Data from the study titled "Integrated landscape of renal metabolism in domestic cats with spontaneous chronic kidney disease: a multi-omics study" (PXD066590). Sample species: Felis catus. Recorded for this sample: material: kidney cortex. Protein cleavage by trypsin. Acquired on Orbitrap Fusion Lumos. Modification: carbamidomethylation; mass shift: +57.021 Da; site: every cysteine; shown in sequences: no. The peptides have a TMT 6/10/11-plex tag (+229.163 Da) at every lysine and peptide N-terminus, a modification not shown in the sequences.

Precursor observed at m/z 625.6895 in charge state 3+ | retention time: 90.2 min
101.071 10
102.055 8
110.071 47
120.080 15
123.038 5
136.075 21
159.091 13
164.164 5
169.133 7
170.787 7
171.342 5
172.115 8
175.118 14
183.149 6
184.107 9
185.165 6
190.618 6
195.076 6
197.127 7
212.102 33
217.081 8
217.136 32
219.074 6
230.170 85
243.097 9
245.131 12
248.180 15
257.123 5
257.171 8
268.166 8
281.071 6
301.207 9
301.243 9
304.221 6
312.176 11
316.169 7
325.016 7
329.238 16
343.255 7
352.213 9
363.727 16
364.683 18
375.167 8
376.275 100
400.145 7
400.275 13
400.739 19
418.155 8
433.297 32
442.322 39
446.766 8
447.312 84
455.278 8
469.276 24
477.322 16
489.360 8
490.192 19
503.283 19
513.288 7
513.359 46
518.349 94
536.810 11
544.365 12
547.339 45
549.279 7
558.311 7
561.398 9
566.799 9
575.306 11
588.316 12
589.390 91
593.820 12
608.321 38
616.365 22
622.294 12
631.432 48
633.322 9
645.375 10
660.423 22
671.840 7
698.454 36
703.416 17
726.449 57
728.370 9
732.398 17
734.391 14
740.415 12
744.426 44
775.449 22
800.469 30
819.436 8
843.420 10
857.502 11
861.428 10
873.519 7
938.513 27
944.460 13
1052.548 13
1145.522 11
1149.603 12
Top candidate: VLFHPNYDINGK, confident
Calculated monoisotopic mass: 1874.0456 Da
Explained intensity: 44%
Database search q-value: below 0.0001
Precursor neutral mass: 1874.047 Da
Peaks accounted for: 110.071 (H immonium), 120.080 (F immonium), 136.075 (Y immonium), 230.170 (whole tag), 301.243 (a1), 329.238 (b1), 363.727 (b4^2), 375.167 (int PNY), 376.275 (y1), 433.297 (y2), 442.322 (b2), 469.276 (b6^2), 490.192 (int PNYD), 547.339 (y3), 561.398 (a3), 566.799 (y8-NH3^2), 575.306 (y8^2), 589.390 (b3), 608.321 (b8^2), 660.423 (y4), 698.454 (a4), 726.449 (b4), 775.449 (y5), 938.513 (y6), 1052.548 (y7), 1149.603 (y8)